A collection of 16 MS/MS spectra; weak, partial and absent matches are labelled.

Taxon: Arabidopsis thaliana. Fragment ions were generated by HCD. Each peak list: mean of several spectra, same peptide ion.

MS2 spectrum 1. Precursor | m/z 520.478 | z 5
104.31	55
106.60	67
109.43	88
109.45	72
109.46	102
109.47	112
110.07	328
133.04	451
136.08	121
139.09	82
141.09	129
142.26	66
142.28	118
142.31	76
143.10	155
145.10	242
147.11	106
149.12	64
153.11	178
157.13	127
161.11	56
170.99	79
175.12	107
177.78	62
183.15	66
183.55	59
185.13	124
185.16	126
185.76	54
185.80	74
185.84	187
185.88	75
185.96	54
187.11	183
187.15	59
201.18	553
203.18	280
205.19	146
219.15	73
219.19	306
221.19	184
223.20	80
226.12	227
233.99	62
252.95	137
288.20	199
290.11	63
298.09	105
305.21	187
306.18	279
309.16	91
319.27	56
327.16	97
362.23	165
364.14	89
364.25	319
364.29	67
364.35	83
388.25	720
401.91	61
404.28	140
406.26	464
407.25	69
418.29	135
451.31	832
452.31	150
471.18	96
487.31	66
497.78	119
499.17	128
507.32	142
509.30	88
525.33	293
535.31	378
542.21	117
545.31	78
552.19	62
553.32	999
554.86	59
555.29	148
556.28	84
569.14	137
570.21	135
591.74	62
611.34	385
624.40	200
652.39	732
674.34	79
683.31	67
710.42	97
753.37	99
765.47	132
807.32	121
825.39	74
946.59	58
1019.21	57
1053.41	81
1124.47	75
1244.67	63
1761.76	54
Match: [iTRAQ8plex]-TFVIASNC[Carbamidomethyl]HPQTIDVC[Carbamidomethyl]K[iTRAQ8plex]
Chance of being right: 90%
Calculated mass: 2597.3555 Da
Matched intensity: 38%
Cleavages seen: 6 of 16
Annotated peaks: 451.31 = y1, 611.34 = y2, 306.18 = y2++, 406.26 = b1, 553.32 = b2, 652.39 = b3, 765.47 = b4, 535.31 = b2-H2O, 525.33 = a2, 624.40 = a3, 309.16 = internal PQT-H2O, 327.16 = internal PQT, 499.17 = internal SNC[Carbamidomethyl]H, 110.07 = imm. H, 133.04 = imm. C(cam), 305.21 = intact tag, 452.31 = y1 iso1

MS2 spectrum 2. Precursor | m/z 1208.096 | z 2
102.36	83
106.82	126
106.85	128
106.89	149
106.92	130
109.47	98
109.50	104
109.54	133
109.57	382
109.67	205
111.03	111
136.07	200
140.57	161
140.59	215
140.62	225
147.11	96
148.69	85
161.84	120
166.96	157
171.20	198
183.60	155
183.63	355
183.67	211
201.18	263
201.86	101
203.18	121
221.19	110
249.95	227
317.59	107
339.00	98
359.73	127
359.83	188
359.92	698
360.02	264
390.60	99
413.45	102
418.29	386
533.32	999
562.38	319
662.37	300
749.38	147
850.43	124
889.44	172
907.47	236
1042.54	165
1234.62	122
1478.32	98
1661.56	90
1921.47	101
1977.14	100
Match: [iTRAQ8plex]-LDESTGYIDYDQMEK[iTRAQ8plex]
Chance of being right: 90%
Calculated mass: 2414.1773 Da
Matched intensity: 26%
Cleavages seen: 6 of 14
From protein: Serine hydroxymethyltransferase 1, mitochondrial (SHM1, Q9SZJ5)
Taxon: Arabidopsis thaliana
Annotated peaks: 418.29 = b1, 533.32 = b2, 662.37 = b3, 749.38 = b4, 850.43 = b5, 907.47 = b6, 889.44 = b6-H2O, 136.07 = imm. Y

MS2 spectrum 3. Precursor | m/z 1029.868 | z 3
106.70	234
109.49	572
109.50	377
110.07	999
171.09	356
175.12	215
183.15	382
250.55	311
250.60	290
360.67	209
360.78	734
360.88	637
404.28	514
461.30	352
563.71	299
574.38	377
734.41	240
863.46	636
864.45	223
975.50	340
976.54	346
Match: [iTRAQ8plex]-VGIC[Carbamidomethyl]ELPFHPISSEEIGGVGGTC[Carbamidomethyl]VIR
Chance of being right: 90%
Calculated mass: 3086.5836 Da
Matched intensity: 49%
Cleavages seen: 8 of 25
From protein: Glutathione reductase, cytosolic (At3g24170, P48641)
Taxon: Arabidopsis thaliana
Annotated peaks: 175.12 = y1, 975.50 = y10, 404.28 = b1, 461.30 = b2, 574.38 = b3, 734.41 = b4, 863.46 = b5, 976.54 = b6, 110.07 = imm. H, 864.45 = b5 iso1

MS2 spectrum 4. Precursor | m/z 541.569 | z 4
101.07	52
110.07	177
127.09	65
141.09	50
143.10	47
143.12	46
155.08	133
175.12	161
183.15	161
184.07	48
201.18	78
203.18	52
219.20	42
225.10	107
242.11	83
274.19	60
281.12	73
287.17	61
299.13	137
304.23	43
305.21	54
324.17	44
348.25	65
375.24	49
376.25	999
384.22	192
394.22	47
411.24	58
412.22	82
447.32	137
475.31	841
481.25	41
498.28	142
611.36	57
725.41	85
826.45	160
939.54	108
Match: [iTRAQ8plex]-AVPIPGSGLQLTNISHVR
Chance of being right: 99%
Calculated mass: 2162.2478 Da
Matched intensity: 80%
Cleavages seen: 10 of 17
From protein: Chloroplast stem-loop binding protein of 41 kDa a, chloroplastic (CSP41A, Q9LYA9)
Taxon: Arabidopsis thaliana
Annotated peaks: 175.12 = y1, 274.19 = y2, 411.24 = y3, 498.28 = y4, 611.36 = y5, 725.41 = y6, 826.45 = y7, 939.54 = y8, 376.25 = b1, 475.31 = b2, 481.25 = y4-NH3, 348.25 = a1, 447.32 = a2, 127.09 = internal PG-CO, 155.08 = internal PG, 225.10 = internal SH, 242.11 = internal PGS, 299.13 = internal PGSG, 324.17 = internal SHV, 412.22 = internal PGSGL, 101.07 = imm. Q, 110.07 = imm. H, 305.21 = intact tag

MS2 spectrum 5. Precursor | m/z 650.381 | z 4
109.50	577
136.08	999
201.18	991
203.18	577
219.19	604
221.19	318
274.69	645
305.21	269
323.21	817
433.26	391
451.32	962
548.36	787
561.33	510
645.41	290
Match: [iTRAQ8plex]-QQLYQPFRPPPSPIPPK[iTRAQ8plex]
Chance of being right: 90%
Calculated mass: 2597.4943 Da
Matched intensity: 65%
Cleavages seen: 5 of 16
From protein: Rubisco accumulation factor 1.1, chloroplastic (RAF1.1, Q9LKR8)
Taxon: Arabidopsis thaliana
Annotated peaks: 451.32 = y1, 548.36 = y2, 274.69 = y2++, 645.41 = y3, 323.21 = y3++, 433.26 = b1, 561.33 = b2, 136.08 = imm. Y, 305.21 = intact tag

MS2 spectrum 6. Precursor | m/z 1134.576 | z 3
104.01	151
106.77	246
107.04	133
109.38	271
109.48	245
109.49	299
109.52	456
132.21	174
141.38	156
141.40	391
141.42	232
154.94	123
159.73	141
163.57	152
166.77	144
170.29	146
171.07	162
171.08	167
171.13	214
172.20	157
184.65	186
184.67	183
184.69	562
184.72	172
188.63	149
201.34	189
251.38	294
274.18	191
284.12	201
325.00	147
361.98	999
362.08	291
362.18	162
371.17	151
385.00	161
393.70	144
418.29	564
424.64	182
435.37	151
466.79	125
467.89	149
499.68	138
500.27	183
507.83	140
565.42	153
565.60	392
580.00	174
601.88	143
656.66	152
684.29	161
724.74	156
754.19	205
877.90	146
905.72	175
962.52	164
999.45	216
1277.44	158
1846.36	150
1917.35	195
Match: [iTRAQ8plex]-LPC[Carbamidomethyl]LPGELPSYNDWENHLTTIFPEVR
Chance of being right: 60%
Annotated peaks: 274.18 = y2, 500.27 = y4, 962.52 = y8, 418.29 = b1

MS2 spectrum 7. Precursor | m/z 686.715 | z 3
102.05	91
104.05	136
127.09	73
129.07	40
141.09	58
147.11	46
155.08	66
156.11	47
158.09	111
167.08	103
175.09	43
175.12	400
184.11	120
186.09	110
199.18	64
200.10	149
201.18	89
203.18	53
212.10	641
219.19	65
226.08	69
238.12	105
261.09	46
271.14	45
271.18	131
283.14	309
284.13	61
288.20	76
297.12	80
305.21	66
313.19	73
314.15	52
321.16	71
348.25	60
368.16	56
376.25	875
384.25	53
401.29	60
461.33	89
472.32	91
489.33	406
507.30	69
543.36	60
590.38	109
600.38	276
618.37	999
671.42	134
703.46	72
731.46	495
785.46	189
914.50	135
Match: [iTRAQ8plex]-AIELPNAMENAGAALIR
Chance of being right: 99%
Calculated mass: 2057.1246 Da
Matched intensity: 84%
Cleavages seen: 13 of 16
From protein: Chaperonin 60 subunit alpha 1, chloroplastic (CPN60A1, P21238)
Taxon: Arabidopsis thaliana
Annotated peaks: 175.12 = y1, 288.20 = y2, 401.29 = y3, 472.32 = y4, 543.36 = y5, 600.38 = y6, 671.42 = y7, 785.46 = y8, 914.50 = y9, 376.25 = b1, 489.33 = b2, 618.37 = b3, 731.46 = b4, 158.09 = y1-NH3, 271.18 = y2-NH3, 348.25 = a1, 461.33 = a2, 590.38 = a3, 703.46 = a4, 129.07 = internal AG, 184.11 = internal PN-CO, 186.09 = internal NA, 200.10 = internal AGA, 212.10 = internal PN, 261.09 = internal ME, 271.14 = internal AGAA, 283.14 = internal PNA, 313.19 = internal GAAL, 314.15 = internal NAGA, 102.05 = imm. E, 104.05 = imm. M, 305.21 = intact tag

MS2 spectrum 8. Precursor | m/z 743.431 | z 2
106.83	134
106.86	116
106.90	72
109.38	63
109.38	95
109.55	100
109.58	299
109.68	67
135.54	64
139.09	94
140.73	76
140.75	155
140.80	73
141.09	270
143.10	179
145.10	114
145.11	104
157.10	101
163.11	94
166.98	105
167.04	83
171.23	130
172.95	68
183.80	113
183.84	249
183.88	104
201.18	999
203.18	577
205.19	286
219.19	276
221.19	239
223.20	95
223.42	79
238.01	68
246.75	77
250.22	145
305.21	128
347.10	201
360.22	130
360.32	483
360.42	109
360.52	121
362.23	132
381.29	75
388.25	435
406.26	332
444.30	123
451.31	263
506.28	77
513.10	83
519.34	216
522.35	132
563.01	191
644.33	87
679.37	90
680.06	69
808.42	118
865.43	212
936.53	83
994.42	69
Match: [iTRAQ8plex]-TLC[Carbamidomethyl]EGVAK[iTRAQ8plex]
Chance of being right: 90%
Calculated mass: 1484.8482 Da
Matched intensity: 15%
Cleavages seen: 7 of 7
From protein: Malate dehydrogenase 2, peroxisomal (PMDH2, Q9ZP05)
Taxon: Arabidopsis thaliana
Annotated peaks: 451.31 = y1, 522.35 = y2, 406.26 = b1, 519.34 = b2, 679.37 = b3, 808.42 = b4, 865.43 = b5, 305.21 = intact tag

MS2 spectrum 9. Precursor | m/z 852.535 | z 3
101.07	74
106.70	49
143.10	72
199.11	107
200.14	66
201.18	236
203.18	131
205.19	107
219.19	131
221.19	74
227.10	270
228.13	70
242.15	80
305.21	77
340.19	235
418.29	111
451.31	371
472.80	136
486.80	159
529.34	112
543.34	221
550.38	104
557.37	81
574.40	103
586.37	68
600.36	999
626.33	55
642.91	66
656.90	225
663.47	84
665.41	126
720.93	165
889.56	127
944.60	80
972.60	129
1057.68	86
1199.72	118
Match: [iTRAQ8plex]-IRPPGFINLQILPELVK[iTRAQ8plex]
Chance of being right: 99%
Calculated mass: 2554.5824 Da
Matched intensity: 75%
Cleavages seen: 11 of 16
From protein: NAD(P)H-quinone oxidoreductase subunit H, chloroplastic (ndhH, P56753)
Taxon: Arabidopsis thaliana
Annotated peaks: 451.31 = y1, 550.38 = y2, 663.47 = y3, 889.56 = y5, 418.29 = b1, 574.40 = b2, 972.60 = b6, 486.80 = b6++, 543.34 = b7++, 1199.72 = b8, 600.36 = b8++, 656.90 = b9++, 720.93 = b10++, 557.37 = b2-NH3, 944.60 = a6, 199.11 = internal PE-CO, 200.14 = internal IN-CO, 227.10 = internal PE, 228.13 = internal IN, 242.15 = internal LQ, 340.19 = internal LPE, 626.33 = internal PPGFIN, 101.07 = imm. Q, 305.21 = intact tag

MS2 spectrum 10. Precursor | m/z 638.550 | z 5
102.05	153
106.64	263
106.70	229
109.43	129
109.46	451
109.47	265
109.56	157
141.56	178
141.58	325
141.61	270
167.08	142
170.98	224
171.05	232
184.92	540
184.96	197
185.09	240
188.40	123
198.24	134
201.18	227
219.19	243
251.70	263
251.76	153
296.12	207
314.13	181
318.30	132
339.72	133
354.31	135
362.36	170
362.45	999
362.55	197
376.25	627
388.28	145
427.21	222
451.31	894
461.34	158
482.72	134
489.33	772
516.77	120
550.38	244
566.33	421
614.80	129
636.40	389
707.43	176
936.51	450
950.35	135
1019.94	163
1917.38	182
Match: [iTRAQ8plex]-ALFANDLPSELVEATTFLSDAEVK[iTRAQ8plex]
Chance of being right: 90%
Calculated mass: 3187.7114 Da
Matched intensity: 35%
Cleavages seen: 7 of 23
From protein: Germin-like protein subfamily 3 member 3 (GER3, P94072)
Taxon: Arabidopsis thaliana
Annotated peaks: 451.31 = y1, 550.38 = y2, 376.25 = b1, 489.33 = b2, 636.40 = b3, 707.43 = b4, 936.51 = b6, 461.34 = a2, 296.12 = internal PSE-H2O, 314.13 = internal PSE, 427.21 = internal LPSE, 102.05 = imm. E

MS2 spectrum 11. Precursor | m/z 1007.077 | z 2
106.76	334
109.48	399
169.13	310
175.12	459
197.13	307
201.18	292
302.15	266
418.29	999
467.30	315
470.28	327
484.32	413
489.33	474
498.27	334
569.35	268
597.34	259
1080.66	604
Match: [iTRAQ8plex]-IAWEEPFGPVVPVLR
Chance of being right: 90%
Calculated mass: 2012.1402 Da
Matched intensity: 75%
Cleavages seen: 5 of 14
From protein: NADP-dependent glyceraldehyde-3-phosphate dehydrogenase (ALDH11A3, Q1WIQ6)
Taxon: Arabidopsis thaliana
Annotated peaks: 175.12 = y1, 484.32 = y4, 1080.66 = y10, 418.29 = b1, 489.33 = b2, 467.30 = y4-NH3, 169.13 = internal PV-CO, 197.13 = internal PV, 302.15 = internal PFG, 498.27 = internal PFGPV, 597.34 = internal PFGPVV

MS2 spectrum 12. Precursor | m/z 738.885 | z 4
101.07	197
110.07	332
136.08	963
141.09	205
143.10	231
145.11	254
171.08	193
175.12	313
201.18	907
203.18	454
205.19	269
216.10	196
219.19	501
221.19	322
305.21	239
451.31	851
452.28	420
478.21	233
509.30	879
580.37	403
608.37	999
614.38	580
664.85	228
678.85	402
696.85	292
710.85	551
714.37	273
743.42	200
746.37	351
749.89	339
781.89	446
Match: [iTRAQ8plex]-FGVPM[Oxidation]GYGGPHAAFLATSQEYK[iTRAQ8plex]
Chance of being right: 90%
Calculated mass: 2951.5101 Da
Matched intensity: 58%
Cleavages seen: 9 of 21
Annotated peaks: 451.31 = y1, 614.38 = y2, 743.42 = y3, 452.28 = b1, 509.30 = b2, 608.37 = b3, 710.85 = b11++, 746.37 = b12++, 781.89 = b13++, 580.37 = a3, 216.10 = internal SQ, 101.07 = imm. Q, 110.07 = imm. H, 136.08 = imm. Y, 305.21 = intact tag

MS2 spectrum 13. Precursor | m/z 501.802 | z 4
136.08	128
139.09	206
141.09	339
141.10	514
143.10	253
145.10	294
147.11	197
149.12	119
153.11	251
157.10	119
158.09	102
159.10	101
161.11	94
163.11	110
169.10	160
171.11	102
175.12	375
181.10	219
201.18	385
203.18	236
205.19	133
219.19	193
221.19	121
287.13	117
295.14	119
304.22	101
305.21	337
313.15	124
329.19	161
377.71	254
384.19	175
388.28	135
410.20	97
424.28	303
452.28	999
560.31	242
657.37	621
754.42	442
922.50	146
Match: [iTRAQ8plex]-FPTK[iTRAQ8plex]PAPPSQAVR
Chance of being right: 99%
Calculated mass: 2003.1778 Da
Matched intensity: 51%
Cleavages seen: 6 of 12
From protein: RGG repeats nuclear RNA binding protein C (RGGC, Q9LVT8)
Taxon: Arabidopsis thaliana
Annotated peaks: 175.12 = y1, 560.31 = y5, 657.37 = y6, 329.19 = y6++, 754.42 = y7, 377.71 = y7++, 922.50 = y9, 452.28 = b1, 158.09 = y1-NH3, 424.28 = a1, 287.13 = internal SQA, 295.14 = internal PSQ-H2O, 313.15 = internal PSQ, 384.19 = internal PSQA, 410.20 = internal PPSQ, 305.21 = intact tag

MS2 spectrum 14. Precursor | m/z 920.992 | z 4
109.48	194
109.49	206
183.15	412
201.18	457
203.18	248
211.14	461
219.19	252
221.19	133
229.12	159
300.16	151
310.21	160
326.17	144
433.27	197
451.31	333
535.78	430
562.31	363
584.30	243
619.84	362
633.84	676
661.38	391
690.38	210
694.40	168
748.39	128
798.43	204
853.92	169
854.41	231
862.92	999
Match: [iTRAQ8plex]-QEVHTNGPVLDDDILADPLVIDAIENEK[iTRAQ8plex]
Chance of being right: 90%
Calculated mass: 3679.9406 Da
Matched intensity: 76%
Cleavages seen: 11 of 27
From protein: Ferredoxin-dependent glutamate synthase 1, chloroplastic/mitochondrial (GLU1, Q9ZNZ7)
Taxon: Arabidopsis thaliana
Annotated peaks: 451.31 = y1, 694.40 = y3, 433.27 = b1, 562.31 = b2, 661.38 = b3, 798.43 = b4, 535.78 = b7++, 584.30 = b8++, 633.84 = b9++, 690.38 = b10++, 862.92 = b13++, 853.92 = b13-H2O++, 854.41 = b13-NH3++, 183.15 = internal PL-CO, 211.14 = internal PL, 229.12 = internal EV, 300.16 = internal LAD, 310.21 = internal PVL, 326.17 = internal DPL

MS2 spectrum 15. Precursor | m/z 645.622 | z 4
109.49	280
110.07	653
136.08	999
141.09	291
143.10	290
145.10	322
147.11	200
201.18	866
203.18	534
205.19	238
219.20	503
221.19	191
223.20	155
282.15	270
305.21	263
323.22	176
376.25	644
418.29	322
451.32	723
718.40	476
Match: [iTRAQ8plex]-ALNDTIITGVPTTINYHK[iTRAQ8plex]
Chance of being right: 60%
Annotated peaks: 451.32 = y1, 376.25 = b1, 718.40 = b4, 110.07 = imm. H, 136.08 = imm. Y, 305.21 = intact tag

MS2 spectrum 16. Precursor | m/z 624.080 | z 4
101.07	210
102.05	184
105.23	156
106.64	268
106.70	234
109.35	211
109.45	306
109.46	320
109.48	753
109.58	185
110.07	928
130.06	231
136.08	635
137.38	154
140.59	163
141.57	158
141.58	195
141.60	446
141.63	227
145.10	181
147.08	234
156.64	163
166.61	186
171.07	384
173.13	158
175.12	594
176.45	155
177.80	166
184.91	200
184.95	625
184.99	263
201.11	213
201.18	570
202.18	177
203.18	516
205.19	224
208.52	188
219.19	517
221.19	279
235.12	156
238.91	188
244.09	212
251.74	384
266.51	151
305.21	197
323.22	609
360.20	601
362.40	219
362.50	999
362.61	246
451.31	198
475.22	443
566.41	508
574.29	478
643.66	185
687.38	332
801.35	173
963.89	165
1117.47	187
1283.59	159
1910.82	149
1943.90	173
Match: [iTRAQ8plex]-SSSLQSHTSNFLNVLVDANR
Chance of being right: 90%
Calculated mass: 2492.2926 Da
Matched intensity: 20%
Cleavages seen: 5 of 19
From protein: ATP synthase subunit delta, chloroplastic (ATPD, Q9SSS9)
Taxon: Arabidopsis thaliana
Annotated peaks: 175.12 = y1, 360.20 = y3, 475.22 = y4, 574.29 = y5, 687.38 = y6, 101.07 = imm. Q, 110.07 = imm. H, 305.21 = intact tag